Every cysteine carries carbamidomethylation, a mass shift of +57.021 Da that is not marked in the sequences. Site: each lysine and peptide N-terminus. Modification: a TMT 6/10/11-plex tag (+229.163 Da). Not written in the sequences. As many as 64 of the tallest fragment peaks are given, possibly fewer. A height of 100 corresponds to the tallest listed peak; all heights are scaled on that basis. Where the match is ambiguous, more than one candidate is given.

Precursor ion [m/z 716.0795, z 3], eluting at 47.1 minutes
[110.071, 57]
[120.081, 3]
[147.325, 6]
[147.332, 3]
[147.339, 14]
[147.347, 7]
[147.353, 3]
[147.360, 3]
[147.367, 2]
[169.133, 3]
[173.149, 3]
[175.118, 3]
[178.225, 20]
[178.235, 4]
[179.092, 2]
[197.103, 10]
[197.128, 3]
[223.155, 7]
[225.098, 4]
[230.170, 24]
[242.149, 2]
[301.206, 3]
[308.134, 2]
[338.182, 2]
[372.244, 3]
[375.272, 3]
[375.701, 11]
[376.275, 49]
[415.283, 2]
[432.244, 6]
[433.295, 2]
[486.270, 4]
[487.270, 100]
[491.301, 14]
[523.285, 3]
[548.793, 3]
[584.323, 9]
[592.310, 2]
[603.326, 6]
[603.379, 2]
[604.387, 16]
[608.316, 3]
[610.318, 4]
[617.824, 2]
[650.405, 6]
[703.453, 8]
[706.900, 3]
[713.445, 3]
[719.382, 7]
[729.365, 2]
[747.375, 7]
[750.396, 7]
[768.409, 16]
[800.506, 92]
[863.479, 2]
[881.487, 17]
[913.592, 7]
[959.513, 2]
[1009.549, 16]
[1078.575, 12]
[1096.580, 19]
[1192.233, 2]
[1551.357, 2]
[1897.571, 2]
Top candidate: AADPPSLQSHIPVLDK, near certain, 99%
Formula: C91[13C]8H162N22[15N]2O28 | Intensity explained: 76% | Backbone bonds with an ion: 14 of 15 | Observed mass: 2145.217 Da
Annotated peaks: 487.270 (b3), 800.506 (y5), 110.071 (immonium H), 376.275 (y1), 230.170 (intact tag), 1096.580 (b9), 881.487 (b7), 604.387 (y3), 768.409 (b6), 1009.549 (b8), 491.301 (y2), 1078.575 (b9-H2O), 197.103 (int(SH-CO)), 584.323 (b4), 703.453 (y4), 750.396 (b6-H2O), 913.592 (y6), 610.318 (int(PPSLQS)), 225.098 (int(SH)), 523.285 (int(PPSLQ)), 169.133 (int(PV-CO)), 608.316 (b10-H2O^2), 301.206 (b1), 197.128 (int(PV)), 372.244 (b2), 863.479 (b7-H2O), 242.149 (int(LQ)), 338.182 (int(SHI))

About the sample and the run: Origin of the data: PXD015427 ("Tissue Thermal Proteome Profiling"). The biological material was derived from Rattus norvegicus. Enzyme: trypsin. How were the spectra acquired? On Q Exactive, using HCD.